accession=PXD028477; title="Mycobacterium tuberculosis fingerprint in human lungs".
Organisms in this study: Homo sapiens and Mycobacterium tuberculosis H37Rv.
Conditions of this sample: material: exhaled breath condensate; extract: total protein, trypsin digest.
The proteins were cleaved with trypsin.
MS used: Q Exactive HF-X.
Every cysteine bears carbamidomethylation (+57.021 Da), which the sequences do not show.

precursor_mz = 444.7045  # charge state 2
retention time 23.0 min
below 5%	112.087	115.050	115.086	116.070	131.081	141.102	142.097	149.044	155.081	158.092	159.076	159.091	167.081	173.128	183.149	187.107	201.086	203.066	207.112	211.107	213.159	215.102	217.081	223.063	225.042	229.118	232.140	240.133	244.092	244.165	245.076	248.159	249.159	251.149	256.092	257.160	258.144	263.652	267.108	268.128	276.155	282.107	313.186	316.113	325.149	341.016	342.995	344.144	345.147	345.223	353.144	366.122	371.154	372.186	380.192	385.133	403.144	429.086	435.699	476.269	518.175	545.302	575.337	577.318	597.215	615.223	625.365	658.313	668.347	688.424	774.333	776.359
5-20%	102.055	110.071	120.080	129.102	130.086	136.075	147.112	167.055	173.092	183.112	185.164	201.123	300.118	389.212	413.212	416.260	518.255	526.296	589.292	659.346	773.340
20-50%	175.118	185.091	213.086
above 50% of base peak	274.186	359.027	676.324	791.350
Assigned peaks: 175.118 y1+ +R; 274.186 y2+ +V; 389.212 y3+ +D; 518.255 y4+ +E; 589.292 y5+ +A; 676.324 y6+ +S; 791.350 y7+ +D; 213.086 b2+ +PD; 300.118 b3+ +S; 371.154 b4+ +A; 615.223 b6+ +ED; 158.092 y1-NH3+; 257.160 y2-NH3+; 372.186 y3-NH3+; 658.313 y6-H2O+; 773.340 y7-H2O+; 282.107 b3-H2O+; 353.144 b4-H2O+; 597.215 b6-H2O+; 185.091 a2+; 435.699 precursor-H2O++; 131.081 internal SA-CO; 159.076 internal SA; 173.092 internal AE-CO; 187.107 internal DV-CO; 201.086 internal AE; 203.066 internal DS; 215.102 internal DV; 217.081 internal ED-CO; 245.076 internal ED; 316.113 internal AED; 344.144 internal EDV; 403.144 internal DSAE; 102.055 imm. E; 112.087 imm. R-NH3
Candidate peptides: {"PDSAEDVR": "confident, 99%"}
Mods: none | Mass error: -4.5 ppm | Share of listed intensity explained: 57% | Bonds covered: 7 of 7 | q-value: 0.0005 | Measured neutral mass: 887.394 Da | Peptide ends: one end was not made by the enzyme